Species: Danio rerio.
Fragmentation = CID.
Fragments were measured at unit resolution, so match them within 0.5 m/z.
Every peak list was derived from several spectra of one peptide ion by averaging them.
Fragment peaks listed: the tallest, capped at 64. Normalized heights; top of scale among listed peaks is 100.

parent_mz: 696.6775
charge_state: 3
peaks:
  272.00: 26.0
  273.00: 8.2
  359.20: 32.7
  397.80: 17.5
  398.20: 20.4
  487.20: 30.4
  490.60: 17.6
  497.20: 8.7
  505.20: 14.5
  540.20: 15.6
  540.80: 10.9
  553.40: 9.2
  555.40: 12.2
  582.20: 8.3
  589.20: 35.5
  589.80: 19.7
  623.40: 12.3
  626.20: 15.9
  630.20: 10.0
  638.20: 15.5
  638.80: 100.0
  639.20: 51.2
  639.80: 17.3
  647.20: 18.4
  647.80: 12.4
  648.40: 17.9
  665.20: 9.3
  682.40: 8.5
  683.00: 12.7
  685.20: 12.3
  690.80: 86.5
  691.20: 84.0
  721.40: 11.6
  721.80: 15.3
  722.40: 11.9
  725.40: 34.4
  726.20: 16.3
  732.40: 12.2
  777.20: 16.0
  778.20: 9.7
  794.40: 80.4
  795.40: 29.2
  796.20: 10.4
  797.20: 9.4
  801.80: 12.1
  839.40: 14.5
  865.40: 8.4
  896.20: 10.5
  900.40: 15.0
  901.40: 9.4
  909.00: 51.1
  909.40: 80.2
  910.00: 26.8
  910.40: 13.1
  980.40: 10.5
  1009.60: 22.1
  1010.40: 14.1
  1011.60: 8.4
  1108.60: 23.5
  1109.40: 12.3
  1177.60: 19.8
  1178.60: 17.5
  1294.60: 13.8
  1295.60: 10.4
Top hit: VGDPQEVNGIVSVFC(cam)QSPR
Confidence in the match: 0.99
PTMs: carbamidomethylation on C15; Monoisotopic mass: 2087.0106 Da; Share of listed intensity explained: 57%; Backbone bonds with an ion: 10 of 18; Order not fixed by the main ion series: V1-Q5, G9-I10, S12-V13, S17-R19
Annotated peaks:
  359.20 y3
  487.20 y4
  647.20 y5
  794.40 y6
  397.80 y6^2
  980.40 y8
  540.20 y9^2
  682.40 y12^2
  497.20 b5
  626.20 b6
  725.40 b7
  839.40 b8
  1009.60 b10
  505.20 b10^2
  1108.60 b11
  1294.60 b13
  647.80 b13^2
  721.40 b14^2
  865.40 b16^2
  630.20 y5-NH3
  1177.60 b12-H2O
  589.20 b12-H2O^2
  638.80 b13-H2O^2
  272.00 b3 or y2
  909.00 y16^2 or b17^2
  690.80 precursor-H2O^3
  795.40 y6 M+1
  1010.40 b10 M+1
  1109.40 b11 M+1
  1178.60 b12-H2O M+1
  1295.60 b13 M+1